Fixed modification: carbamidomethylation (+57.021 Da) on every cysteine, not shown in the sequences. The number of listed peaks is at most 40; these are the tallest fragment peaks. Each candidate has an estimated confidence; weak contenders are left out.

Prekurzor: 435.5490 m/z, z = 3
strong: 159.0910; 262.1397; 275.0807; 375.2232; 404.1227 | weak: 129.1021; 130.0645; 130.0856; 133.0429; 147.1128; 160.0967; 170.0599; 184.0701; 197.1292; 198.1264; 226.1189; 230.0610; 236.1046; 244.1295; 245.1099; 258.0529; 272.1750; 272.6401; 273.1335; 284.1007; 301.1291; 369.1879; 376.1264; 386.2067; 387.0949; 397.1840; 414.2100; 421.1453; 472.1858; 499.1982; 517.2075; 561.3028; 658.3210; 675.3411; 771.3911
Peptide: CNEIINWLDK (high, 99%)
Modified residues: only the fixed ones; Formula: C57H89N15O18S; Calculated monoisotopic mass: 1303.6231 Da; Precursor error: +1.6 ppm; Share of listed intensity explained: 84%; Neutral mass: 1303.625 Da
Peak annotations: 404.1227 = b3 | 275.0807 = b2 | 262.1397 = y2 | 159.0910 = imm. W | 375.2232 = y3 | 517.2075 = b4 | 147.1128 = y1 | 133.0429 = a1 | 129.1021 = y1-18 | 658.3210 = y5-17 | 675.3411 = y5 | 561.3028 = y4 | 245.1099 = y2-17 | 273.1335 = NW-28 internal | 130.0856 = y1-17 | 387.0949 = b3-17 | 376.1264 = a3 | 301.1291 = NW internal | 272.6401 = y4-17^2 | 258.0529 = b2-17 | 414.2100 = INW internal | 244.1295 = y2-18 | 499.1982 = b4-18 | 386.2067 = y6-17^2

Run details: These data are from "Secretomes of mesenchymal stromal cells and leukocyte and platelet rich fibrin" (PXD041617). The sample comes from Homo sapiens. Cleaved with trypsin. Spectra were recorded on LTQ Orbitrap Elite using HCD fragmentation.